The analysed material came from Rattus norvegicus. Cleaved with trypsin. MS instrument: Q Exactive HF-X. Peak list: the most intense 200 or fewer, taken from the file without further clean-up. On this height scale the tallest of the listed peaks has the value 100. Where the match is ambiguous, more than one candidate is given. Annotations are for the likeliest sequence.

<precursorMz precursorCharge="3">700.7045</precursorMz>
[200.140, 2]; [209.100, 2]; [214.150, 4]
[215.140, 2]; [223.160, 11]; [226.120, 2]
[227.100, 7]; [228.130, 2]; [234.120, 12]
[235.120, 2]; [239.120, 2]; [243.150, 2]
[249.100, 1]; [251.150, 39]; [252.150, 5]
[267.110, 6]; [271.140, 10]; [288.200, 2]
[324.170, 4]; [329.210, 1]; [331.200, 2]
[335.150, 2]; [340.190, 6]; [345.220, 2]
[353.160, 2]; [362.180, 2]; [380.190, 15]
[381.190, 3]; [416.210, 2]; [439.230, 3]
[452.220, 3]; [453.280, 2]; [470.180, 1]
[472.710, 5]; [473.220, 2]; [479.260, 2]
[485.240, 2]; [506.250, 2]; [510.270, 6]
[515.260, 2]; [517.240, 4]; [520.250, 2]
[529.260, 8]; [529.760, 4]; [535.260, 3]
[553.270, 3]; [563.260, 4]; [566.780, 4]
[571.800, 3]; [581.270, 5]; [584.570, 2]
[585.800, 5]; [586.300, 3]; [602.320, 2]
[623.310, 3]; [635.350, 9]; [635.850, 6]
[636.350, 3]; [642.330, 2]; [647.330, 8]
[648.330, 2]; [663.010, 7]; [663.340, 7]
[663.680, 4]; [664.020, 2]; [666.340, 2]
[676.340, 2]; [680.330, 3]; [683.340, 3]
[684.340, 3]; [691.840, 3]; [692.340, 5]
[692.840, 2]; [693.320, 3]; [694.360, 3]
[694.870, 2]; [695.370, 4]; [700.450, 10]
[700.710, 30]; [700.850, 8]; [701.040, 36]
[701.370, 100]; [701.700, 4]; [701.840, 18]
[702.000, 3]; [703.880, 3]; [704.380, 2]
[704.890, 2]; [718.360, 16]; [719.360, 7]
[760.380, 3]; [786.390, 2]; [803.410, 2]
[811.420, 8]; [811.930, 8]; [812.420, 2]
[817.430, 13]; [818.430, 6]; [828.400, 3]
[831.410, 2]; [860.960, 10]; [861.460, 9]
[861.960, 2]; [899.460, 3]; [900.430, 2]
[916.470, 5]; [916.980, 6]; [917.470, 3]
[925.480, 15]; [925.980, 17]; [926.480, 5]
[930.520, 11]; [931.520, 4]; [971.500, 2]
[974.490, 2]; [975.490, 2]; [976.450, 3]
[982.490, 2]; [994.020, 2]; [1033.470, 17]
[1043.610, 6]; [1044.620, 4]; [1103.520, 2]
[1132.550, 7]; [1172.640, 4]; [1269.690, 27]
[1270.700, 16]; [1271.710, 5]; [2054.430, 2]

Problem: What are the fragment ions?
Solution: 439.230 = y3 +YTR, 510.270 = y4 +A, 647.330 = y5 +H, 324.170 = y5++, 718.360 = y6 +A, 817.430 = y7 +V, 930.520 = y8 +L, 1043.610 = y9 +L, 1172.640 = y10 +E, 1269.690 = y11 +P, 635.350 = y11++, 703.880 = y12++ +H, 811.420 = y15++ +GGT, 860.960 = y16++ +V, 925.480 = y17++ +E, 994.020 = y18++ +H, 663.010 = y18+++, 251.150 = b2 +LH, 380.190 = b3 +E, 479.260 = b4 +V, 694.360 = b7 +GGT, 831.410 = b8 +H, 416.210 = b8++, 529.260 = b10++ +PE, 585.800 = b11++ +L, 642.330 = b12++ +L, 695.370 = y12-NH3++, 916.470 = y17-H2O++, 362.180 = b3-H2O, 676.340 = b7-H2O, 520.250 = b10-H2O++, 803.410 = a8, 235.120 = internal-HP, 249.100 = internal-HE-H2O, 267.110 = internal-HE, 381.190 = b3 13C, 529.760 = b10++ 13C, 586.300 = b11++ 13C, 635.850 = y11++ 13C, 636.350 = y11++ 13C2, 648.330 = y5 13C, 663.340 = y18+++ 13C, 663.680 = y18+++ 13C2, 664.020 = y18+++ 13C3, 704.380 = y12++ 13C, 719.360 = y6 13C, 818.430 = y7 13C, 861.460 = y16++ 13C, 861.960 = y16++ 13C2, 916.980 = y17-H2O++ 13C, 925.980 = y17++ 13C, 926.480 = y17++ 13C2, 931.520 = y8 13C, 1044.620 = y9 13C, 1270.700 = y11 13C, 1271.710 = y11 13C2

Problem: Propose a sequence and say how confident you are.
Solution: LHEVGGTHPELLVAHAYTR (prob. 0.99)